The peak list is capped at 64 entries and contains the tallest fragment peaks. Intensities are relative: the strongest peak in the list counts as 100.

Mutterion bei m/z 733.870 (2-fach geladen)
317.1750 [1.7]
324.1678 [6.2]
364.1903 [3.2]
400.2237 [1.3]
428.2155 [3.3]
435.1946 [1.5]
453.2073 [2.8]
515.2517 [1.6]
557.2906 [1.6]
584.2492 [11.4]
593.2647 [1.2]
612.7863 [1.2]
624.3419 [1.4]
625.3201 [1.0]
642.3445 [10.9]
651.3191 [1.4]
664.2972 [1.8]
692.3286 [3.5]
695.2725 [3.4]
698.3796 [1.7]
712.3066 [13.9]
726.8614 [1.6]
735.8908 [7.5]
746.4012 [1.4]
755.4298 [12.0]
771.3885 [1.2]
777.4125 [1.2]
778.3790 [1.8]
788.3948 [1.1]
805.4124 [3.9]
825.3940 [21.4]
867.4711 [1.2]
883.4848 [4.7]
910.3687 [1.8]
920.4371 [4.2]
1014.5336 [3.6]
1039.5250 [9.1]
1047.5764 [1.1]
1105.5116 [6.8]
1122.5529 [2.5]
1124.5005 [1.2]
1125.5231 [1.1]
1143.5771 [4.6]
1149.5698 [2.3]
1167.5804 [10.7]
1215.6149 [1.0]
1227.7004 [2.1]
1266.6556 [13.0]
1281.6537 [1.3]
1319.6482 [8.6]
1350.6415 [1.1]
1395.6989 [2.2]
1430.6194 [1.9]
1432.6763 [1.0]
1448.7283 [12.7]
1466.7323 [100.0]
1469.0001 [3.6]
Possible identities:
  AEVQK(hib)LQMEAPH (fairly confident, 90%)
Modifications: hydroxyisobutyrylation on K5
Calculated monoisotopic mass: 1465.7235 Da
Taxon: Mus musculus
Cleavage: one end was not made by the enzyme
Order taken from the database: A10-H12
Fragment annotation:
317.1750 [1.7] = ?
324.1678 [6.2] = y3
364.1903 [3.2] = ?
400.2237 [1.3] = ?
428.2155 [3.3] = b4
435.1946 [1.5] = y4-H2O
453.2073 [2.8] = y4
515.2517 [1.6] = ?
557.2906 [1.6] = ?
584.2492 [11.4] = y5
593.2647 [1.2] = ?
612.7863 [1.2] = ?
624.3419 [1.4] = b5-H2O
625.3201 [1.0] = b5-NH3
642.3445 [10.9] = b5
651.3191 [1.4] = ?
664.2972 [1.8] = ?
692.3286 [3.5] = ?
695.2725 [3.4] = y6-NH3
698.3796 [1.7] = ?
712.3066 [13.9] = y6
726.8614 [1.6] = ?
735.8908 [7.5] = ?
746.4012 [1.4] = ?
755.4298 [12.0] = b6
771.3885 [1.2] = ?
777.4125 [1.2] = ?
778.3790 [1.8] = ?
788.3948 [1.1] = ?
805.4124 [3.9] = ?
825.3940 [21.4] = y7
867.4711 [1.2] = ?
883.4848 [4.7] = b7
910.3687 [1.8] = ?
920.4371 [4.2] = ?
1014.5336 [3.6] = b8
1039.5250 [9.1] = y8
1047.5764 [1.1] = ?
1105.5116 [6.8] = ?
1122.5529 [2.5] = ?
1124.5005 [1.2] = ?
1125.5231 [1.1] = ?
1143.5771 [4.6] = b9
1149.5698 [2.3] = y9-H2O
1167.5804 [10.7] = y9
1215.6149 [1.0] = ?
1227.7004 [2.1] = ?
1266.6556 [13.0] = y10
1281.6537 [1.3] = ?
1319.6482 [8.6] = ?
1350.6415 [1.1] = ?
1395.6989 [2.2] = y11
1430.6194 [1.9] = ?
1432.6763 [1.0] = ?
1448.7283 [12.7] = ?
1466.7323 [100.0] = p
1469.0001 [3.6] = ?

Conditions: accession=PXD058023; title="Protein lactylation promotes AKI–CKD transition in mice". The sample was prepared from Mus musculus. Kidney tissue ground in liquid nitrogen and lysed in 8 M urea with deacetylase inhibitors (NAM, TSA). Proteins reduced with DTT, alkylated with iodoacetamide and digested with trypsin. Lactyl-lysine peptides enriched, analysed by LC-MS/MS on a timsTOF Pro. Experimental condition: material: kidney. Digestion protease: trypsin. Instrument for these spectra: timsTOF Pro. Fragment m/z values are singly charged equivalents where a charge could be assigned, and as recorded otherwise.